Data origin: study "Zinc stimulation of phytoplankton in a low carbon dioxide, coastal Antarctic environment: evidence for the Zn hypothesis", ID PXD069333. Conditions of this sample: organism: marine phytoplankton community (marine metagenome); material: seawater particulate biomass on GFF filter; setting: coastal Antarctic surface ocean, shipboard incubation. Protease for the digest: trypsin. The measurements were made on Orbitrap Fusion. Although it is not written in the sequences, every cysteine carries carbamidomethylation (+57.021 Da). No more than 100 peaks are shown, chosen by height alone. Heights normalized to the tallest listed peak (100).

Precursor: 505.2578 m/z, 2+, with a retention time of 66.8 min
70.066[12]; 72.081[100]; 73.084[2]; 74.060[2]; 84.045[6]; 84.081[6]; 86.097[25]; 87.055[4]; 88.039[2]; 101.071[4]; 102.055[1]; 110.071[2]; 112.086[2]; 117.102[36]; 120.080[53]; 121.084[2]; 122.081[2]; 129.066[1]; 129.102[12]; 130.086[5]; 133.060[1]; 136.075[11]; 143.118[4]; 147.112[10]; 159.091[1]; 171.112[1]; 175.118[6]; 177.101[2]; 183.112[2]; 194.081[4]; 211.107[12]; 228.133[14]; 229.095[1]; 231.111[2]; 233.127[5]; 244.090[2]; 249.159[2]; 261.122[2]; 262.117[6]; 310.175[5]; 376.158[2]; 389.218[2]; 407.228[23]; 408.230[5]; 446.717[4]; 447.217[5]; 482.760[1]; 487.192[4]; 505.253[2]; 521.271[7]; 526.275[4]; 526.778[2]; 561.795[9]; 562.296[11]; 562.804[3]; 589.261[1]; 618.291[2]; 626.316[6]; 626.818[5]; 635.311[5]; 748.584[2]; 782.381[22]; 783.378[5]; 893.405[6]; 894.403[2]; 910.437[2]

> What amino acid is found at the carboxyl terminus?
Lysine (K)

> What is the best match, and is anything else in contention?
VQFNNPYK
Assignment confidence: near certain, 99%
Next best: none found

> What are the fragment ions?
[(70.07, "imm(P)"), (72.08, "imm(V)"), (73.08, "imm(V) 13C"), (84.05, "imm(Q-NH3)"), (84.08, "imm(K-NH3)"), (87.06, "imm(N)"), (101.07, "imm(Q)"), (120.08, "imm(F)"), (121.08, "imm(F) 13C"), (129.10, "y(1)-H2O"), (130.09, "y(1)-NH3"), (136.08, "imm(Y)"), (147.11, "y(1)"), (211.11, "b(2)-NH3"), (228.13, "b(2)"), (233.13, "internal PY-CO"), (261.12, "internal PY"), (262.12, "internal FN"), (310.18, "y(2)"), (376.16, "internal FNN"), (389.22, "y(3)-H2O"), (407.23, "y(3)"), (408.23, "y(3) 13C"), (505.25, "precursor(2+)"), (521.27, "y(4)"), (618.29, "y(5)-NH3"), (635.31, "y(5)"), (782.38, "y(6)"), (783.38, "y(6) 13C"), (893.41, "y(7)-NH3"), (894.40, "y(7)-NH3 13C"), (910.44, "y(7)")]

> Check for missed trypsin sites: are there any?
No site was missed.

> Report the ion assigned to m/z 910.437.
The signal at m/z 910.437 corresponds to y(7), namely the last 7 residues (QFNNPYK), charge 1+.

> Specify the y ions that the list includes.
y1, y2, y3, y4, y5, y6 and y7.

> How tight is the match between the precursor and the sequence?
The calculated m/z is 505.2587, so the error is -1.8 ppm.